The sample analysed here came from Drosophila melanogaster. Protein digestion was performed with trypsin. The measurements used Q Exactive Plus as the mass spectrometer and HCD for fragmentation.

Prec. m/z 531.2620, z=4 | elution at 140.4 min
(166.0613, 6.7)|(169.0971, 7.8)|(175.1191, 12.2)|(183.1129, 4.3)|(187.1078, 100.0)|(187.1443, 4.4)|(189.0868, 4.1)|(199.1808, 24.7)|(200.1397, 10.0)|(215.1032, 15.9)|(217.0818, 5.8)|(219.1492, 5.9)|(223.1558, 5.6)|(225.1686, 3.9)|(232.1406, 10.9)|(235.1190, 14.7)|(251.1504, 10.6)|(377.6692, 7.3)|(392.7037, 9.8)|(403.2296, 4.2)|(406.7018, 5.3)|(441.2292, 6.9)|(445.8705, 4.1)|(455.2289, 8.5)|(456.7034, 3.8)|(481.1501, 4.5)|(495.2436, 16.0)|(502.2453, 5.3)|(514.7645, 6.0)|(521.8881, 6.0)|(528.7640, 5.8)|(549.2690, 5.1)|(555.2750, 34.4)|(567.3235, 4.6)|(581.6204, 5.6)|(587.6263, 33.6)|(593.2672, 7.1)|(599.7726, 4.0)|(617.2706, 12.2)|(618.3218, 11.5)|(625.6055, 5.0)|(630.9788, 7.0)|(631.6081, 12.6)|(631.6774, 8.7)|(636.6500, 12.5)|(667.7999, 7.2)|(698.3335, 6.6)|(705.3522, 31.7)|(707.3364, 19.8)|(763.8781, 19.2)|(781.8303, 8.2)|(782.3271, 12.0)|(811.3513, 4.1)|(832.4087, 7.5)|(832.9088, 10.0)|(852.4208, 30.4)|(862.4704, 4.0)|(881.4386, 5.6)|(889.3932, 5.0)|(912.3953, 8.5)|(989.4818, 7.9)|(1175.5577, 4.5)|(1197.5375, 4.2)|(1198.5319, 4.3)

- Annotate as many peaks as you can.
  {"y(1)": 175.1191, "a(2)": 187.1078, "b(2)": 215.1032, "internal-HL-CO": 223.1558, "internal-PH": 235.1190, "internal-HL": 251.1504, "y(3)": 403.2296, "y(8)++": 495.2436, "b(12)+++": 502.2453, "y(13)+++": 555.2750, "y(14)+++": 587.6263, "y(5)": 618.3218, "y(15)+++": 636.6500, "y(11)-H2O++": 698.3335, "y(6)": 705.3522, "y(11)++": 707.3364, "y(12)++": 763.8781, "y(13)++": 832.4087, "y(13)++ iso1": 832.9088, "y(7)": 852.4208, "y(8)": 989.4818, "y(9)": 1175.5577}

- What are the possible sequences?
  DVFPHLHTWHFSSQVER
Reliability: very strong
Likely also present: LIDTIC[Nethylmaleimide]HDAVTGHDVC[Nethylmaleimide]R [z=4] - y(4) 617.2706, y(6) 811.3513, y(7) 912.3953, y(10) 1197.5375